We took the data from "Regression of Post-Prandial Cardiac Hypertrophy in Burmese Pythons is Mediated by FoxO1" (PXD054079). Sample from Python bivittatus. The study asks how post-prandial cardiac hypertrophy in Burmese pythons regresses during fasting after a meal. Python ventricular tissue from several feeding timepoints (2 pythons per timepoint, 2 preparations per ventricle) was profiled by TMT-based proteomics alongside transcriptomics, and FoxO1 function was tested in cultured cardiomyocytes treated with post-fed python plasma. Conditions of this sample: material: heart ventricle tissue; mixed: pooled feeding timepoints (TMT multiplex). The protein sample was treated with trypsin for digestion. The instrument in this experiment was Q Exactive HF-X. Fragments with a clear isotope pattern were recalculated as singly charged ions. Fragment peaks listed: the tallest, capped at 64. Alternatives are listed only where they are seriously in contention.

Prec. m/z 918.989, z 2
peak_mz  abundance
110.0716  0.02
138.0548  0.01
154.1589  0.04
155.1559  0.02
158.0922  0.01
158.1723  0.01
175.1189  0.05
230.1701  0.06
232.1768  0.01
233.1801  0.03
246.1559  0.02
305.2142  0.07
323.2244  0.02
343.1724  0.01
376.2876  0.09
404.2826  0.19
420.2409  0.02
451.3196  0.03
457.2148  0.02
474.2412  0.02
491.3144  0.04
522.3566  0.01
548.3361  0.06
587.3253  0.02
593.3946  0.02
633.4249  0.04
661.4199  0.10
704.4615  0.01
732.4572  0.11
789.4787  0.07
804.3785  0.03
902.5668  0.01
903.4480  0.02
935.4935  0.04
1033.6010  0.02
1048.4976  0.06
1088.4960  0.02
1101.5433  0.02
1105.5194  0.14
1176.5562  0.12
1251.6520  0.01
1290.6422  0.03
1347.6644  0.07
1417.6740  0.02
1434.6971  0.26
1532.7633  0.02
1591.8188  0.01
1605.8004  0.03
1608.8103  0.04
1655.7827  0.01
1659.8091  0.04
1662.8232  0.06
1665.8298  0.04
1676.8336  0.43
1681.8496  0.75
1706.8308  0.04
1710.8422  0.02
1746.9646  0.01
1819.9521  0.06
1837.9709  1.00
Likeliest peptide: [TMTpro]-VSGLAGPFGC[Carbamidomethyl]LNNAR
Match confidence: very high
Mods: a TMTpro tag on the N-terminus and carbamidomethylation on C10
Theoretical neutral mass: 1835.9637 Da
Bond coverage: 11 of 14
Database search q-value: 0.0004
Protein match: Glutaryl-CoA dehydrogenase, mitochondrial-like (LOC103064425, A0A9F2RFM4)
Taxon: Python bivittatus
Neutral mass: 1835.963 Da
Residues the ladder does not order: P7-F8, G9-C10
Assigned peaks:
b(1) 404.2826
y(10) 1105.5194
y(11) 1176.5562
b(5) 732.4572
b(4) 661.4199
a(1) 376.2876
b(6) 789.4787
tag ion 305.2142
y(9) 1048.4976
b(3) 548.3361
y(1) 175.1189
b(2) 491.3144
a(4) 633.4249
y(7) 804.3785
b(8) 1033.6010
y(4)-NH3 457.2148
y(2) 246.1559
y(10)-NH3 1088.4960
y(5) 587.3253
y(4) 474.2412
b(13) 1591.8188
a(5) 704.4615
y(1)-NH3 158.0922
y(3)-NH3 343.1724